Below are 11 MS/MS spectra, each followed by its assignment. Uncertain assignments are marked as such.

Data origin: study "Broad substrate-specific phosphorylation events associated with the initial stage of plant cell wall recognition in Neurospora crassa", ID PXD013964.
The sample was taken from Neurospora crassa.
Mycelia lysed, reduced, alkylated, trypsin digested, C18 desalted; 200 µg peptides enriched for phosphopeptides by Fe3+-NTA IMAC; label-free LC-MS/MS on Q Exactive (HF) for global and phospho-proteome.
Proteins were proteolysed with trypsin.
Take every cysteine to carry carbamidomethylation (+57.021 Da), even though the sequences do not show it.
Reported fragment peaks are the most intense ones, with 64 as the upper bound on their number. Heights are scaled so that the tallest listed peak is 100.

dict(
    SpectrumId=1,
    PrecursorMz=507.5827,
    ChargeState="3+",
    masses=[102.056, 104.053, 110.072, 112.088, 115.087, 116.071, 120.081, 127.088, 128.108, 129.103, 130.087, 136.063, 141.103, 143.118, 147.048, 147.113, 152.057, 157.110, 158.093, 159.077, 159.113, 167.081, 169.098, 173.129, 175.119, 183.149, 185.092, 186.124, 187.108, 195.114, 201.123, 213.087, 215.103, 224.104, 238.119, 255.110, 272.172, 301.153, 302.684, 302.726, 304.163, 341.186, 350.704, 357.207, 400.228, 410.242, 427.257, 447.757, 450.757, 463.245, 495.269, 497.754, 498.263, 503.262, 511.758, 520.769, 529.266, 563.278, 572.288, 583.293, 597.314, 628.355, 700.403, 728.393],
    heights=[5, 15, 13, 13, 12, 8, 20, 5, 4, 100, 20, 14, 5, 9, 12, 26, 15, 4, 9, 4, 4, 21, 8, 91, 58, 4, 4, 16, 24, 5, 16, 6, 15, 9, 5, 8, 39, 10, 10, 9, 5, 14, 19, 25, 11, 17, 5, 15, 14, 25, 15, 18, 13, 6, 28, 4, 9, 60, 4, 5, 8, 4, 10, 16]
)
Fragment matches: 102.06 imm(E), 129.10 y1-18, 130.09 y1-17, 147.11 y1, 169.10 b2-17, 186.12 b2, 301.15 b3, 350.70 y7-98^2, 447.76 y9-98^2, 529.27 b5, 700.40 y7-98
Peptide call: GKDVEPPS(ph)PTASKK
Certainty: possible
Also possible: GKDVEPPSPT(ph)ASKK (unlikely); GKDVEPPSPTAS(ph)KK (unlikely)
The doubt is over which residue is modified.
Measured neutral mass: 1519.726 Da

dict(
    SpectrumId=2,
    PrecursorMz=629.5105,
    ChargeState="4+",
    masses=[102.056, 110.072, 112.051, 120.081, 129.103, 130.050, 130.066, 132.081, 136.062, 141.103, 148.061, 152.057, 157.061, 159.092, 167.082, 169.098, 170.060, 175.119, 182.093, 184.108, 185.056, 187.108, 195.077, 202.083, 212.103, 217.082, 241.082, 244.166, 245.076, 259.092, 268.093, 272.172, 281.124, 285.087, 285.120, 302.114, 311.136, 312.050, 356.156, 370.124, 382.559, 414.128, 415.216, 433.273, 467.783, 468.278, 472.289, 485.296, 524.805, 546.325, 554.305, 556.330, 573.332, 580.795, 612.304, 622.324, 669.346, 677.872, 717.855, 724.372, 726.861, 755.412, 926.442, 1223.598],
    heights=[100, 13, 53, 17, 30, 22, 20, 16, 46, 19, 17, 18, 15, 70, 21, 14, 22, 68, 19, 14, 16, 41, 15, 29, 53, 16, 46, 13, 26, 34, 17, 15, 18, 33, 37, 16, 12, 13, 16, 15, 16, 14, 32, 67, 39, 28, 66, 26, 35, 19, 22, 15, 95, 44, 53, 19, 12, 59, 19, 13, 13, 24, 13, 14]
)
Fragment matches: 102.06 imm(E), 159.09 imm(W), 175.12 y1, 302.11 b2, 415.22 y11^3, 433.27 y8^2, 467.78 y9-98^2, 485.30 y4, 524.81 y10-98^2, 556.33 y5, 573.33 y11-98^2, 622.32 y11^2
Peptide call: WDEEEEES(ph)SAPNS(ph)PVLAPGRR
Certainty: possible
Also possible: WDEEEEESS(ph)APNS(ph)PVLAPGRR (possible)
The doubt is over which residue is modified.
Measured neutral mass: 2514.013 Da

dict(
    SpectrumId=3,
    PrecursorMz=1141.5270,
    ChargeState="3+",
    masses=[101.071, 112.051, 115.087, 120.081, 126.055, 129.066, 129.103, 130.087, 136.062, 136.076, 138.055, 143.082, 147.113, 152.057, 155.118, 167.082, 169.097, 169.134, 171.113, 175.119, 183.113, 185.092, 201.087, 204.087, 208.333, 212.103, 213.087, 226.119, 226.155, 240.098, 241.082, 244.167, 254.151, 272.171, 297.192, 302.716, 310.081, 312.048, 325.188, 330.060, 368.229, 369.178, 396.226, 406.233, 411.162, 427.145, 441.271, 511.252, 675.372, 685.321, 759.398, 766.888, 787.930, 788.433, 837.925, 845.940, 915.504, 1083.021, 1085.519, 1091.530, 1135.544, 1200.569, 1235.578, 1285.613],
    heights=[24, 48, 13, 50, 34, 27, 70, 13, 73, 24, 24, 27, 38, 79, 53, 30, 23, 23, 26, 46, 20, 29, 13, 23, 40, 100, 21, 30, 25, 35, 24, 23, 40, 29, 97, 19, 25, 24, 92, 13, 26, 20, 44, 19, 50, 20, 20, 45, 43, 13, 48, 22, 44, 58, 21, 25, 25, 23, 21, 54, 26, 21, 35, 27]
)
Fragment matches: 101.07 imm(Q), 115.09 a2, 129.10 y1-18, 130.09 y1-17, 136.08 imm(Y), 143.08 b2, 147.11 y1, 212.10 b3-98, 310.08 b3, 325.19 b4-98, 396.23 b5-98, 406.23 y4, 511.25 b6-98, 685.32 b8-98, 759.40 y7, 837.93 y15^2, 915.50 y8, 1135.54 y20^2, 1235.58 y22^2
Peptide call: AAS(ph)IADSSAVAETSYEDDETTSLLRPQQSTAK
Certainty: probable
Also possible: none
Chemical formula: C138H225N38O61P | Calculated mass: 3421.5410 Da | Intensity explained: 32% | Measured neutral mass: 3421.559 Da

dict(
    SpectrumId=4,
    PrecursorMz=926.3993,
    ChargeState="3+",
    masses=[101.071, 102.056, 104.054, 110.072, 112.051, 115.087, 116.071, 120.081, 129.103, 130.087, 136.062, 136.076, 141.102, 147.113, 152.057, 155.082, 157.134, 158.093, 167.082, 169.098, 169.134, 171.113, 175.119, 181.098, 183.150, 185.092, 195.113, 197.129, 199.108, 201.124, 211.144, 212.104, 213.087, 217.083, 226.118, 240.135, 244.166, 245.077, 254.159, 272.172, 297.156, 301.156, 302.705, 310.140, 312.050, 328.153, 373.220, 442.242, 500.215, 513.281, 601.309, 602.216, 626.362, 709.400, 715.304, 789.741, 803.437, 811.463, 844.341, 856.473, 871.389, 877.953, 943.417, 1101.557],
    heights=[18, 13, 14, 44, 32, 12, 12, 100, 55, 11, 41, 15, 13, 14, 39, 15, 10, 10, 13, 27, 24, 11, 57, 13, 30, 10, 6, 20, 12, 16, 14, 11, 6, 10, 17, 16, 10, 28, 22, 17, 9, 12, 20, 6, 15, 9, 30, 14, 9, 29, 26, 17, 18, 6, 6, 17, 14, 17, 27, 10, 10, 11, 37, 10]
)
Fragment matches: 102.06 imm(E), 104.05 imm(M), 110.07 imm(H), 120.08 imm(F), 158.09 y1-17, 175.12 y1, 373.22 y3, 442.24 y4-98, 500.22 internal-PVGMD, 513.28 y5-98, 602.22 b5, 626.36 y6-98, 715.30 b6, 844.34 b7, 943.42 b8
Peptide call: DSDFHIEVPVGMDESTFM(ox)IAS(ph)PTR
Certainty: probable
Also possible: DSDFHIEVPVGM(ox)DESTFMIAS(ph)PTR (unlikely)
The doubt is over which residue is modified.
Chemical formula: C116H178N29O44PS2 | Calculated mass: 2776.1761 Da | Intensity explained: 34% | Measured neutral mass: 2776.176 Da

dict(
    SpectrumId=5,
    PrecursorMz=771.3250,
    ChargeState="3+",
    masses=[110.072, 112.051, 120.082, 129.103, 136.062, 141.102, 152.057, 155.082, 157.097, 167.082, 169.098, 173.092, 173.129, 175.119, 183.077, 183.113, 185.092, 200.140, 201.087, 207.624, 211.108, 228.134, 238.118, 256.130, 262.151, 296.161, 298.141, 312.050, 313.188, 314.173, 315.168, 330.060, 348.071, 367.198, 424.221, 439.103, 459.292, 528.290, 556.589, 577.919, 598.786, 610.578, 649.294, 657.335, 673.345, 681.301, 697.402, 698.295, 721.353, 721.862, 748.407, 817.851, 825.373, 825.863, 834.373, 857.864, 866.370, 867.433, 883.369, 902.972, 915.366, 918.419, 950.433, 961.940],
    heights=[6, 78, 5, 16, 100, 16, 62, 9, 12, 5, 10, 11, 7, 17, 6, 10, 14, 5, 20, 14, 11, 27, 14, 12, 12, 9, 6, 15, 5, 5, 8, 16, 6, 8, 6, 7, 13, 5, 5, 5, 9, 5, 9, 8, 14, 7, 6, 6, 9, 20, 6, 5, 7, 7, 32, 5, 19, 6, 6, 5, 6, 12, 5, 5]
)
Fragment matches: 175.12 y1, 200.14 a2, 211.11 b2-17, 228.13 b2, 298.14 b3-17, 315.17 b3, 528.29 y5-64, 657.34 y6-64, 681.30 y12-98^2, 721.35 b8-17, 817.85 y15-98^2, 866.37 y16-98^2, 915.37 y16^2, 950.43 y18-98^2
Peptide call: LNSPAPGTDGRNS(ph)EDEGVNM(ox)R
Certainty: probable
Also possible: LNSPAPGT(ph)DGRNSEDEGVNM(ox)R (unlikely)
The doubt is over which residue is modified.
Chemical formula: C87H143N30O40PS | Calculated mass: 2310.9536 Da | Intensity explained: 16% | Measured neutral mass: 2310.953 Da

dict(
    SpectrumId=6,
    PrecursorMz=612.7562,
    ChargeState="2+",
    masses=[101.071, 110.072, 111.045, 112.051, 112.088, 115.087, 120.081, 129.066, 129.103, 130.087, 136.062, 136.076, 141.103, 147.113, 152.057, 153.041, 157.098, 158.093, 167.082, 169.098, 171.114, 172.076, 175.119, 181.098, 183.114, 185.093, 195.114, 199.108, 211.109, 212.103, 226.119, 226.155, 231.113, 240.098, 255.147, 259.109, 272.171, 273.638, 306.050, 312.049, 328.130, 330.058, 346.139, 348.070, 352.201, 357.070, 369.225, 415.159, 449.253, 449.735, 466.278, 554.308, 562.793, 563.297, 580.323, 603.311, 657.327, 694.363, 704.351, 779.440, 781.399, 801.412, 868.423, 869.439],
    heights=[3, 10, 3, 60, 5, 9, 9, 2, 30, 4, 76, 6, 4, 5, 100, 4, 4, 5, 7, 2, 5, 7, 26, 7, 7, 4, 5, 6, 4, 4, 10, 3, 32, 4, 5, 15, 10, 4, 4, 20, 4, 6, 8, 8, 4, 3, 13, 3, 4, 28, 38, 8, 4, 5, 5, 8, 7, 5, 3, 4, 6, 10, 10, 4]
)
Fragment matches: 112.09 imm(R-17), 120.08 imm(F), 158.09 y1-17, 175.12 y1, 255.15 y2-17, 259.11 b2-98, 272.17 y2, 346.14 b3-98, 352.20 y3-17, 369.23 y3, 449.25 y4-17, 466.28 y4, 563.30 y5-17, 580.32 y5, 694.36 y6, 781.40 y7, 868.42 y8
Peptide call: (ac)-S(ph)FSSNNPPPR
Certainty: likely
Also possible: (ac)-SFS(ph)SNNPPPR (unlikely)
The doubt is over which residue is modified.
Measured neutral mass: 1223.498 Da

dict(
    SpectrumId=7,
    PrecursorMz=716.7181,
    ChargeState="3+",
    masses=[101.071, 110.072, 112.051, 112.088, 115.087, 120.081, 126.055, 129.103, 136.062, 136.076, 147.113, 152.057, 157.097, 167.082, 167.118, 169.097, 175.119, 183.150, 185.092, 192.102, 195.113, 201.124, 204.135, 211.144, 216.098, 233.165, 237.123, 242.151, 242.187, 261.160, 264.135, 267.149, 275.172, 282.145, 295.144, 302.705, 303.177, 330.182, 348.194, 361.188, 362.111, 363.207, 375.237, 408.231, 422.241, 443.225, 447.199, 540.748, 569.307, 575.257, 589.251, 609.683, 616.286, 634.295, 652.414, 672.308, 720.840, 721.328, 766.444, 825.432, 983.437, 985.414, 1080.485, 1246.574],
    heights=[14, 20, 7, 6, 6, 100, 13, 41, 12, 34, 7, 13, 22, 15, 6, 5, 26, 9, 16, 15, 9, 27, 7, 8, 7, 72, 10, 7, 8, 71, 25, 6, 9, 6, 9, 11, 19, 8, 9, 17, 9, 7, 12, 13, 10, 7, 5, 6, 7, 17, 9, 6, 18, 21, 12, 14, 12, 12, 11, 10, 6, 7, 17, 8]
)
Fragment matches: 101.07 imm(Q), 120.08 imm(F), 129.10 y1-18, 147.11 y1, 204.14 y2, 216.10 a2, 275.17 y3, 422.24 y4, 443.23 b4, 569.31 y5, 766.44 b7, 825.43 y9
Peptide call: DQKAPIILQTSQGGAAFFAGK
Certainty: probable
Also possible: none
Chemical formula: C97H154N26O29 | Calculated mass: 2147.1375 Da | Intensity explained: 23% | Measured neutral mass: 2147.132 Da

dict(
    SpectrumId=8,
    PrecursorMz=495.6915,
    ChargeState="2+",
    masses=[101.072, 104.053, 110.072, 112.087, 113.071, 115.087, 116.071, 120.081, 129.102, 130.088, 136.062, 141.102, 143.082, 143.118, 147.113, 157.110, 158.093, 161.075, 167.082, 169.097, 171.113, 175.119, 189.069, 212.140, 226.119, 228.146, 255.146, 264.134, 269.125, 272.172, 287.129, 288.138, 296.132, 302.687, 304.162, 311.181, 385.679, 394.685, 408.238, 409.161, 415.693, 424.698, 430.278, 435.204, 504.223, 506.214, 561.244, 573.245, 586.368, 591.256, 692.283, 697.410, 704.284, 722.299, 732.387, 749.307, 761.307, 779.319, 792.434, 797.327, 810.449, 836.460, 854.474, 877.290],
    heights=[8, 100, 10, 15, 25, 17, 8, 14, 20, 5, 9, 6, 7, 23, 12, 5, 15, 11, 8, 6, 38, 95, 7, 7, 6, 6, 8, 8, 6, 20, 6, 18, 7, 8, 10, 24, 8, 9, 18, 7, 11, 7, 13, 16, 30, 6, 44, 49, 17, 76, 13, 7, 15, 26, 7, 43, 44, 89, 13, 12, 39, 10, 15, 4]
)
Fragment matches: 104.05 imm(M), 112.09 imm(R-17), 143.12 a2, 157.11 y1-18, 158.09 y1-17, 161.08 internal-GM-28, 171.11 b2, 175.12 y1, 189.07 internal-GM, 296.13 y5-98^2, 304.16 y2, 435.20 y3, 504.22 y4-98, 591.26 y5-98, 722.30 y6-98, 779.32 y7-98, 877.29 y7
Peptide call: LGMSS(ph)MER
Certainty: probable
Also possible: none
Chemical formula: C35H64N11O16PS2 | Calculated mass: 989.3712 Da | Intensity explained: 45% | Measured neutral mass: 989.368 Da

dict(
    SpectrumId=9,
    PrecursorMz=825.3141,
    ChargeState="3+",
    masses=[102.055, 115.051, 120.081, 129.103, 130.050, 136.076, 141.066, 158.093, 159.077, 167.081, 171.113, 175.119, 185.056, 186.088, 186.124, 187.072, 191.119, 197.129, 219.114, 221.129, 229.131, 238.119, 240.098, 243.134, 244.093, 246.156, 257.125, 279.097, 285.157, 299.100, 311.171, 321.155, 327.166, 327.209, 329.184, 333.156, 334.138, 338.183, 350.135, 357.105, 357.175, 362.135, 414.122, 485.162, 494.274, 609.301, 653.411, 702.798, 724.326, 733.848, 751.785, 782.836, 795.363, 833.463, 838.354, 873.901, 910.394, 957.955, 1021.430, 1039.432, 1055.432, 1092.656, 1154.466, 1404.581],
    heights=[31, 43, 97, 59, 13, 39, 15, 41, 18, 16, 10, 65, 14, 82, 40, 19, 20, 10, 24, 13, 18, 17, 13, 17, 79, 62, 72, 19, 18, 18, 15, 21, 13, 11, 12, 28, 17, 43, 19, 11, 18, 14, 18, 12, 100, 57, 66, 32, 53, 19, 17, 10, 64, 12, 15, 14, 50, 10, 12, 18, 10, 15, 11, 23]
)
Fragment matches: 102.06 imm(E), 115.05 b2, 120.08 imm(F), 136.08 imm(Y), 158.09 y1-17, 159.08 internal-GE-28, 175.12 y1, 186.09 internal-AGG, 187.07 internal-GE, 191.12 internal-AF-28, 219.11 internal-AF, 243.13 internal-EL, 244.09 b3, 279.10 internal-YD, 321.16 y2-17, 329.18 a4, 333.16 internal-FAGG, 334.14 internal-DAF, 338.18 y2, 350.14 internal-YDA, 357.18 b4, 494.27 y4, 609.30 y5, 724.33 y6, 795.36 y7, 910.39 y8, 1021.43 y9-18, 1039.43 y9, 1154.47 y10
Peptide call: GGELYDAFAGGS(ph)DDEDADDGVYR
Certainty: probable
Also possible: GGELY(ph)DAFAGGSDDEDADDGVYR (unlikely)
The doubt is over which residue is modified.
Chemical formula: C100H141N26O46P | Calculated mass: 2472.9231 Da | Intensity explained: 60% | Measured neutral mass: 2472.920 Da

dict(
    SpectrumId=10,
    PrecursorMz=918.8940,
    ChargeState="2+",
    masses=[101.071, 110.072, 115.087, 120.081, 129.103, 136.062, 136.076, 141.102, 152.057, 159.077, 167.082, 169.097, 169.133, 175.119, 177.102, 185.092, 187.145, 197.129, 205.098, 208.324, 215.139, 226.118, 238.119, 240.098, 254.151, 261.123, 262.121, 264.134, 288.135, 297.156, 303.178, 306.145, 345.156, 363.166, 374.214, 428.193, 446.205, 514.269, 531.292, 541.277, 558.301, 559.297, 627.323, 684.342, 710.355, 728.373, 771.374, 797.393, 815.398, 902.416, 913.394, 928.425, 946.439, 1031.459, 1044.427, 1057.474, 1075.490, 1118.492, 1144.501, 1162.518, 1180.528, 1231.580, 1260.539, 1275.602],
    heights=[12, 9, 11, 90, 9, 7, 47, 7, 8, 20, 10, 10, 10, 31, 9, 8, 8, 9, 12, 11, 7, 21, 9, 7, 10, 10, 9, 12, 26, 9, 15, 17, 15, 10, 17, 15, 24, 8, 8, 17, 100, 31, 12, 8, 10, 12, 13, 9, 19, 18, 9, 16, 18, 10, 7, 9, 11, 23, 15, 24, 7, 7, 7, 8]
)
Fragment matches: 101.07 imm(Q), 120.08 imm(F), 159.08 b2, 167.08 internal-PS-18, 175.12 y1, 177.10 internal-GF-28, 185.09 internal-PS, 187.15 internal-TL-28, 197.13 internal-TL-18, 205.10 internal-GF, 215.14 internal-TL, 262.12 internal-GFG, 288.14 b3-18, 303.18 y2, 306.15 b3, 345.16 b4-18, 363.17 b4, 374.21 y3, 446.21 b5-18, 541.28 y5-17, 558.30 y5, 627.32 y6-98, 728.37 y7-98, 815.40 y8-98, 946.44 y9-98, 1044.43 y9, 1075.49 y10-98, 1162.52 y11-98, 1275.60 y12-98
Peptide call: TGFGTLSEMSTS(ph)PSAQR
Certainty: confident
Also possible: none
Chemical formula: C72H118N21O31PS | Calculated mass: 1835.7761 Da | Intensity explained: 57% | Measured neutral mass: 1835.773 Da

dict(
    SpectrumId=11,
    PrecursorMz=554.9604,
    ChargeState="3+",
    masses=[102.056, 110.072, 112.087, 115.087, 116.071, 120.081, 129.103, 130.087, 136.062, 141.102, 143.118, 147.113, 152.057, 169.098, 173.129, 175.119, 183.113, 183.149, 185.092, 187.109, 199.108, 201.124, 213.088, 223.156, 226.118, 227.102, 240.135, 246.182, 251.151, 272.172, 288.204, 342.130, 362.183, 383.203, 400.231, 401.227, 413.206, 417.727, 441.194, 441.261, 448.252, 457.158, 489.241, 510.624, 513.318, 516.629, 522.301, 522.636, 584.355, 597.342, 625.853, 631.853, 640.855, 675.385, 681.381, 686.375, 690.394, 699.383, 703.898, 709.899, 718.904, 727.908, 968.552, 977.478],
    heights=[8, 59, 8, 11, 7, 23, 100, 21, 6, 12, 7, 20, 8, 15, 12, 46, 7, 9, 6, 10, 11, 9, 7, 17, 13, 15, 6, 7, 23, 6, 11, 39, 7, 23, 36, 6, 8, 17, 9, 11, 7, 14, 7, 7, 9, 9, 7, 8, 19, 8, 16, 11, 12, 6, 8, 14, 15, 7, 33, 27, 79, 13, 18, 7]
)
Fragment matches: 112.09 imm(R-17), 169.10 b2-17, 175.12 y1, 383.20 y3-17, 400.23 y3, 513.32 y4, 522.30 precursor-98^3, 522.64 precursor-98^3 13C, 584.36 y5, 597.34 b6-98, 640.86 y12-98^2, 690.39 y13-98^2, 718.90 y14-98^2, 968.55 y9
Peptide call: KGVSS(ph)RPSSIAIPQR
Certainty: possible
Also possible: KGVS(ph)SRPSSIAIPQR (unlikely); KGVSSRPSS(ph)IAIPQR (unlikely); KGVSSRPS(ph)SIAIPQR (unlikely)
The doubt is over which residue is modified.
Measured neutral mass: 1661.859 Da